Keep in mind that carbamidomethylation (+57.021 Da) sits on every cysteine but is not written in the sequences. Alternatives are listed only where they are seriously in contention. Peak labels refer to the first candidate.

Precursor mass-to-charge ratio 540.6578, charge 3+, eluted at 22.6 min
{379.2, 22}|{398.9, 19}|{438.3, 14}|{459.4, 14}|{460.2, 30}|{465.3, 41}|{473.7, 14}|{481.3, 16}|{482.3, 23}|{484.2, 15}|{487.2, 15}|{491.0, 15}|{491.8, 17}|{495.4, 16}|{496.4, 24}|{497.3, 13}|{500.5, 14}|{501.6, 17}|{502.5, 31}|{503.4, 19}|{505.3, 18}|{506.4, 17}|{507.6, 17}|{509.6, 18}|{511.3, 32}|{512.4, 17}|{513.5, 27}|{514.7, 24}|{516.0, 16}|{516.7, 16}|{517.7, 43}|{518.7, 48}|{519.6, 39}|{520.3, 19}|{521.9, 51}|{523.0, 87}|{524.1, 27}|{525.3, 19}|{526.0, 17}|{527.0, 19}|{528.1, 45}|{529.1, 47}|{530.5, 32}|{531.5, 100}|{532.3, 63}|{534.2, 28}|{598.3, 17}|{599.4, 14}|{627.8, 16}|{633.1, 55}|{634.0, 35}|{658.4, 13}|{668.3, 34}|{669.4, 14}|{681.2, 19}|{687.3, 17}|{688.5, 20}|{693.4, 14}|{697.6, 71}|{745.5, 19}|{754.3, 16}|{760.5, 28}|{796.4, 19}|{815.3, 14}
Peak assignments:
482.3  y4
668.3  y6
796.4  y7
398.9  y7 2+
697.6  y12 2+
598.3  b5
505.3  b9 2+
669.4  y6 iso1
Proposed peptide: ILKKDIIQGEHLGR - 0.99
Modified residues: none
Calculated mass: 1618.9519 Da
Mass error: -0.2 ppm
Bonds covered: 6 of 13
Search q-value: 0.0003
Protein match: Tyrosine-protein kinase JAK1 (Jak1, P52332)
Stretches of unproven order: K3-D5, H11-R14

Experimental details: The biological material was derived from Mus musculus. The sample: material: pulmonary artery smooth muscle cells; treatment: hypoxia. Enzyme: trypsin. Instrument of acquisition: Orbitrap Fusion ETD. MS2 resolution: low (0.5 m/z tolerance).